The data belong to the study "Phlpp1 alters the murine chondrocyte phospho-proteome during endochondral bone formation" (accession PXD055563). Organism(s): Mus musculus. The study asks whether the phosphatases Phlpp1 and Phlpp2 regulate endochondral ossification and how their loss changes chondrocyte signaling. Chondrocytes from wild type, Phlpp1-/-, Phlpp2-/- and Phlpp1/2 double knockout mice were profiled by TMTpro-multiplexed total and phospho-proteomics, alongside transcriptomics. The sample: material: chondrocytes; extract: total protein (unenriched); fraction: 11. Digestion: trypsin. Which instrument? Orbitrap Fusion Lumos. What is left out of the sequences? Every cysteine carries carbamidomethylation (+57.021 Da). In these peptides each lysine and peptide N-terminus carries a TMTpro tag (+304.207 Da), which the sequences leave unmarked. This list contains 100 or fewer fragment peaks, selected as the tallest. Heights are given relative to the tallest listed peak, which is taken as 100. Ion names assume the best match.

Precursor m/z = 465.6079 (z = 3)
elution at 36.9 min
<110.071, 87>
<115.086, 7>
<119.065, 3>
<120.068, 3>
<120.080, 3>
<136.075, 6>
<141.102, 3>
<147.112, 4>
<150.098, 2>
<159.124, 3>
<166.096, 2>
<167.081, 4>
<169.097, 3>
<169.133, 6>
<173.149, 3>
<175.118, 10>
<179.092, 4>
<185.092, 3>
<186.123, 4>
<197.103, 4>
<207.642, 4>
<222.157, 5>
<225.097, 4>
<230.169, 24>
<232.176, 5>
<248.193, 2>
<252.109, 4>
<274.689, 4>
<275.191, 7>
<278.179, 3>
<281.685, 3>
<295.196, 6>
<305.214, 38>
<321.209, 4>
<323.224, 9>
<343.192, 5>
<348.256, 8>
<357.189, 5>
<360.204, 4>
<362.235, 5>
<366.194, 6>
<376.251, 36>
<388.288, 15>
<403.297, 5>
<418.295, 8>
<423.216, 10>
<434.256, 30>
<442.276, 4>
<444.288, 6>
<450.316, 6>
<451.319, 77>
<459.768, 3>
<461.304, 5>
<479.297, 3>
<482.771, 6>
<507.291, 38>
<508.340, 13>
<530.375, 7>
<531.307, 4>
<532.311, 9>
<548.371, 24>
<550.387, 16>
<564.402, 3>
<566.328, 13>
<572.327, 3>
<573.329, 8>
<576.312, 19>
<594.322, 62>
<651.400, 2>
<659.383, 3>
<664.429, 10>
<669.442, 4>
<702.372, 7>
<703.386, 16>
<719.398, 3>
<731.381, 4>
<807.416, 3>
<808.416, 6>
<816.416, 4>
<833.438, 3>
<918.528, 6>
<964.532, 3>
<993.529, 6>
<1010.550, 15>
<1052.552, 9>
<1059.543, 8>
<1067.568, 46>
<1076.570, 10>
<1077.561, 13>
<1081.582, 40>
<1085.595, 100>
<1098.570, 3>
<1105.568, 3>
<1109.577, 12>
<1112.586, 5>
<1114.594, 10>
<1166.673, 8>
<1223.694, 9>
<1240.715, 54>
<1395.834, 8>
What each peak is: 451.32 [y1+], 550.39 [y2+], 664.43 [y3+], 376.25 [b1+], 507.29 [b2+], 594.32 [b3+], 731.38 [b4+], 366.19 [b4++], 423.22 [b5++], 576.31 [b3-H2O+], 357.19 [b4-H2O++], 348.26 [a1+], 479.30 [a2+], 566.33 [a3+], 703.39 [a4+], 110.07 [H immonium], 305.21 [tag ion]
Best candidate: AMSHNVK (0.99)
Mods: only the fixed ones | Chemical formula: C48[13C]14H105N13[15N]4O16S | Matched intensity: 38% | Bonds covered: 6 of 6 | Organism: Mus musculus | Measured neutral mass: 1393.802 Da | Residues whose order the peaks leave open: none